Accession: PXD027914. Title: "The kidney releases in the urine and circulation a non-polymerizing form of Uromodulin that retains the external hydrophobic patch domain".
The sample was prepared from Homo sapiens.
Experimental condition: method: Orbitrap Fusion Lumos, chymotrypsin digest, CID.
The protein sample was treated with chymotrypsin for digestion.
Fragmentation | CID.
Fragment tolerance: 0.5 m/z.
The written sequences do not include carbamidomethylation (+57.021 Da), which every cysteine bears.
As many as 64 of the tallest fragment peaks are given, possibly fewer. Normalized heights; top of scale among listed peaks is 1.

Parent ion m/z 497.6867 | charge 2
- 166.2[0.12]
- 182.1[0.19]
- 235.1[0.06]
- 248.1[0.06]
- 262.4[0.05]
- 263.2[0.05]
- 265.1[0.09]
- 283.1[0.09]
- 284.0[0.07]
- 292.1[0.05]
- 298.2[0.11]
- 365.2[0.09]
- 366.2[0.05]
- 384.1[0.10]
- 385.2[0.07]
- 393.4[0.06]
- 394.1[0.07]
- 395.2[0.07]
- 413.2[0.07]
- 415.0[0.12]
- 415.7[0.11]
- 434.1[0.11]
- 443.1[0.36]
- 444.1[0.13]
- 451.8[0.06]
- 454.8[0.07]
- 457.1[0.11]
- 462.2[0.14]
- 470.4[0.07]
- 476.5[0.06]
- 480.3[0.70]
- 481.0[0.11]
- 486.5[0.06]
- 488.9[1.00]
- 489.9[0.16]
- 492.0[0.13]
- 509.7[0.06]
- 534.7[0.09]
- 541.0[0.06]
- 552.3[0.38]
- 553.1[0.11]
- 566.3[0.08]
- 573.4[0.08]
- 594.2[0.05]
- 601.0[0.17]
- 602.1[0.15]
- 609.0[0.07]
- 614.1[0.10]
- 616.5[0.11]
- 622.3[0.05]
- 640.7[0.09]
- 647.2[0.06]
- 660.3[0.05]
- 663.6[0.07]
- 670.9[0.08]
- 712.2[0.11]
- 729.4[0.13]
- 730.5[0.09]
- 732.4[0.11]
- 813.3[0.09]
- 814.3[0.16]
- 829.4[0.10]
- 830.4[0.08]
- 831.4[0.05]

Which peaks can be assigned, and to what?
182.1: y1, 283.1: y2, 443.1: y3, 394.1: b3, 552.3: b5, 712.2: b6, 813.3: b7, 265.1: y2-H2O, 235.1: a2, 488.9: precursor-H2O^2, 444.1: y3 isotope, 553.1: b5 isotope

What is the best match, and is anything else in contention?
DFMGTCTY
Reliability: 0.98